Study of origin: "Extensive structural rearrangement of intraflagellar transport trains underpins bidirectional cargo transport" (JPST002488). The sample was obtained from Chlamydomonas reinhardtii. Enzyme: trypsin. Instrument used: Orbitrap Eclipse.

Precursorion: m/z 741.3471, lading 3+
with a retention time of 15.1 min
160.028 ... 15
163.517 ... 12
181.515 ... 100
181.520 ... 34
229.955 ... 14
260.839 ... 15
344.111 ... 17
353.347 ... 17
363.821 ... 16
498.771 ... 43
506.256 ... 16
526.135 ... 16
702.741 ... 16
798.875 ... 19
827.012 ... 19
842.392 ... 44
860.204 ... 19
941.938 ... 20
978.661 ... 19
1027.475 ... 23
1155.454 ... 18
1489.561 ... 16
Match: PAGNAQSGNADQDSRPGPGNVGR
Posterior probability: 0.60
Measured neutral mass: 2221.019 Da
Ion assignments: 842.39: y17++; 498.77: y10++; 1027.48: y21++; 941.94: y19++; 798.88: y16++